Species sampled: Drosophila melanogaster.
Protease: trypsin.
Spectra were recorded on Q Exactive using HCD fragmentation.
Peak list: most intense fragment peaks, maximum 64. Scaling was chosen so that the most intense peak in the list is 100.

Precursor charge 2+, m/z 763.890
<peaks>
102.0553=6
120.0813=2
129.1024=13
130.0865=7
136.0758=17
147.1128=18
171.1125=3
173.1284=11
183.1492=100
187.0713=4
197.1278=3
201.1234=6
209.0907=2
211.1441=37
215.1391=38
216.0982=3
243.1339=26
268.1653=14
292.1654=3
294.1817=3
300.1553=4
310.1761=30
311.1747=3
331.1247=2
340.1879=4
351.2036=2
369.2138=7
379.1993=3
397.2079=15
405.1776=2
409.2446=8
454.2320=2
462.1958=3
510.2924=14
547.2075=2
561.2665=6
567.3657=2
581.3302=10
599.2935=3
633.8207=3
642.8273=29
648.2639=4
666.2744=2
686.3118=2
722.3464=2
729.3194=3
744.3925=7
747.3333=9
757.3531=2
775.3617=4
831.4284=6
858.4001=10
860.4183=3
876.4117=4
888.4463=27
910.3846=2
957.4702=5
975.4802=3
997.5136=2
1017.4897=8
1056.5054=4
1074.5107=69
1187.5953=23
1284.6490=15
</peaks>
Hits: {"LEPLGEGSYATVYK": "99%"}
Mods: none
Monoisotopic mass: 1525.7664 Da
Share of listed intensity explained: 84%
Bonds covered: 12 of 13
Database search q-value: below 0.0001
Order taken from the database: L1-E2
Assignments:
102.0553 → imm. E
129.1024 → y1-18
130.0865 → y1-17
136.0758 → imm. Y
147.1128 → y1
171.1125 → int(LG)
173.1284 → int(TV-28)
183.1492 → int(PL-28)
187.0713 → int(GE)
201.1234 → int(TV)
211.1441 → int(PL)
215.1391 → a2
243.1339 → b2
268.1653 → int(PLG)
292.1654 → y2-18
300.1553 → int(LGE)
310.1761 → y2
331.1247 → int(GEGS)
340.1879 → b3
397.2079 → int(EPLG)
409.2446 → y3
454.2320 → int(PLGEG)
510.2924 → b5
581.3302 → y5
633.8207 → y12-18^2+
642.8273 → y12^2+
744.3925 → y6
831.4284 → y7
888.4463 → y8
1017.4897 → b10
1056.5054 → y10-18
1074.5107 → y10
1187.5953 → y11
1284.6490 → y12